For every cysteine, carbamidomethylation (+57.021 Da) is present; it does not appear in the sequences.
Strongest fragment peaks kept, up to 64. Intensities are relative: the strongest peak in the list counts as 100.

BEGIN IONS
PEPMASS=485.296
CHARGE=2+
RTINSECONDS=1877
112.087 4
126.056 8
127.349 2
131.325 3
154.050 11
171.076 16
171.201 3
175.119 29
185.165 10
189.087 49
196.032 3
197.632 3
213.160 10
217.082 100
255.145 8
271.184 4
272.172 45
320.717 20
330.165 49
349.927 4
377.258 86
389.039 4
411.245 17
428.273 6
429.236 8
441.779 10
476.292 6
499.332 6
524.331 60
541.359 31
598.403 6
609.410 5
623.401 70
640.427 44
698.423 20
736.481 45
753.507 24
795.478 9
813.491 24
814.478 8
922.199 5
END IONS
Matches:
#1 SEIVLRPR, probability 0.99
Calculated monoisotopic mass: 968.5767 Da | Explained intensity: 87% | Source protein: DNA damage-binding protein 2 (DDB2, Q92466) | Protein positions: 13-20 | Taxon: Homo sapiens | Neutral mass: 968.577 Da | Order not shown by the fragments: none
Fragment matches: 112.087 is Imm-R-NH3 | 175.119 is y1 | 185.165 is int(IV-CO) | 189.087 is a2 | 213.160 is int(IV) | 217.082 is b2 | 255.145 is y2-NH3 | 271.184 is y4 2+ | 272.172 is y2 | 320.717 is y5 2+ | 330.165 is b3 | 377.258 is y6 2+ | 411.245 is y3-NH3 | 428.273 is y3 | 429.236 is b4 | 441.779 is y7 2+ | 476.292 is prec-H2O 2+ | 524.331 is y4-NH3 | 541.359 is y4 | 623.401 is y5-NH3 | 640.427 is y5 | 698.423 is b6 | 736.481 is y6-NH3 | 753.507 is y6 | 795.478 is b7

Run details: The sample derives from Homo sapiens. Peptide fragmentation: HCD.